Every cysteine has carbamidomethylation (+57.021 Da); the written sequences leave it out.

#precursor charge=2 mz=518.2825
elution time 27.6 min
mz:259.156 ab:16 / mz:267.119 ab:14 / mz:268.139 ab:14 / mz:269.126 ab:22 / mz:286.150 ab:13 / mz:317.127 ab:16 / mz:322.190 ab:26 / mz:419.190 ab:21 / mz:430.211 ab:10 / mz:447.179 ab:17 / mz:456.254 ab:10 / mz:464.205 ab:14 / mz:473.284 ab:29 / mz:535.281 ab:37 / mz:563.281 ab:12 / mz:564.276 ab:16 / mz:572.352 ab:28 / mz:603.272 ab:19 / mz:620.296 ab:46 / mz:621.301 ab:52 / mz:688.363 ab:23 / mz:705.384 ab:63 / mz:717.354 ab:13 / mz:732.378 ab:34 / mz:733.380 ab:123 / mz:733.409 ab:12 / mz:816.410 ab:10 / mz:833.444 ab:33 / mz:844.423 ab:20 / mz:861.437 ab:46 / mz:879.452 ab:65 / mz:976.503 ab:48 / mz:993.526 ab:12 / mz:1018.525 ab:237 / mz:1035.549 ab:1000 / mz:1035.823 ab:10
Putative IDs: {"RFCVGLQR": "99%"}
Modified residues: only the fixed ones | Elemental formula: C44H74N16O11S | Monoisotopic mass: 1034.5444 Da | Mass error: +5.9 ppm | Intensity explained: 75% | Cleavages seen: 7 of 7 | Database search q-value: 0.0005 | Observed mass: 1034.550 Da
Annotation:
mz:259.156 ab:16 <?> / mz:267.119 ab:14 <?> / mz:268.139 ab:14 <?> / mz:269.126 ab:22 <?> / mz:286.150 ab:13 <y(2)-NH3> / mz:317.127 ab:16 <CVG internal> / mz:322.190 ab:26 <?> / mz:419.190 ab:21 <?> / mz:430.211 ab:10 <CVGL internal> / mz:447.179 ab:17 <b(3)-NH3> / mz:456.254 ab:10 <y(4)-NH3> / mz:464.205 ab:14 <b(3)> / mz:473.284 ab:29 <y(4)> / mz:535.281 ab:37 <a(4)> / mz:563.281 ab:12 <b(4)> / mz:564.276 ab:16 <?> / mz:572.352 ab:28 <y(5)> / mz:603.272 ab:19 <b(5)-NH3> / mz:620.296 ab:46 <b(5)> / mz:621.301 ab:52 <?> / mz:688.363 ab:23 <?> / mz:705.384 ab:63 <a(6)> / mz:717.354 ab:13 <?> / mz:732.378 ab:34 <y(6)> / mz:733.380 ab:123 <b(6)> / mz:733.409 ab:12 <?> / mz:816.410 ab:10 <?> / mz:833.444 ab:33 <a(7)> / mz:844.423 ab:20 <b(7)-NH3> / mz:861.437 ab:46 <b(7)> / mz:879.452 ab:65 <y(7)> / mz:976.503 ab:48 <?> / mz:993.526 ab:12 <?> / mz:1018.525 ab:237 <?> / mz:1035.549 ab:1000 <p> / mz:1035.823 ab:10 <?>

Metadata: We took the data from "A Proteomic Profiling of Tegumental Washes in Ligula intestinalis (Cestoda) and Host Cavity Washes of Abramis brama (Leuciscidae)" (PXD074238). Experimental condition: extract: PBS wash with protease inhibitors. Protein digestion was performed with trypsin. Spectra were acquired on timsTOF Pro.